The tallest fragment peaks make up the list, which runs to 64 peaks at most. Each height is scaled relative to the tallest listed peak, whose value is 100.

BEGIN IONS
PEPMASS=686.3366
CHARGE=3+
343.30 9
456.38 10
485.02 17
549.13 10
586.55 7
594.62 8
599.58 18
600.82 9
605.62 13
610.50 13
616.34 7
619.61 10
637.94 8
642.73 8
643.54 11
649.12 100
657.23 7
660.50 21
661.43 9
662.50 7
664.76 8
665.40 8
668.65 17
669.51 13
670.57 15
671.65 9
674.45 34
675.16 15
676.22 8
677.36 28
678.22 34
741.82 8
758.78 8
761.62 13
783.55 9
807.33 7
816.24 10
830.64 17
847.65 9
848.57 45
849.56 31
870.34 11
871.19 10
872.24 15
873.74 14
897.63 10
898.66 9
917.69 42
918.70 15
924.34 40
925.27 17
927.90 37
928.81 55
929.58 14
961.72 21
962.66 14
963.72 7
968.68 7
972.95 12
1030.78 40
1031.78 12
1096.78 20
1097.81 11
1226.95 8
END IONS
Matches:
1. LPTDDQLNAQISTGFHDGK	99%
Molecular formula: C88H137N25O32
Calculated monoisotopic mass: 2055.9861 Da
Precursor error: +0.9 ppm
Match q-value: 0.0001
Protein: Eukaryotic translation initiation factor 5A (SELMODRAFT_184164, D8SZV2)
Species: Selaginella moellendorffii
Order taken from the database: G14-F15, G18-K19
Explained peaks:
b12²⁺ or y18³⁺: 649.12
y8: 848.57
y17²⁺: 924.34
b17²⁺: 927.90
y8 iso1: 849.56
y6: 660.50
y9: 961.72
b10: 1096.78
b9²⁺: 485.02
b6: 670.57
y16²⁺: 873.74
y9 iso1: 962.66
y7: 761.62
b11²⁺: 605.62
y18²⁺: 972.95
b16²⁺: 870.34
y6-NH3: 643.54
b10 iso1: 1097.81
b10²⁺: 549.13
y15²⁺: 816.24
b8: 897.63
y4: 456.38
b7: 783.55
y6 iso1: 661.43
y14²⁺: 758.78
y12²⁺: 637.94
y15-H2O²⁺: 807.33
y5-NH3: 586.55
b9: 968.68

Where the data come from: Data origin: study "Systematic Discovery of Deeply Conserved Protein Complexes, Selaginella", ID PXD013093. Sample from Selaginella moellendorffii. Recorded for this sample: run type: fraction series; material: green tissue; extract: native protein extract, size exclusion chromatography; fraction: SEC fraction 20. Protein digestion was performed with trypsin. The measurements were made on Orbitrap Fusion Lumos. The fragment scans are low resolution (about ±0.5 m/z).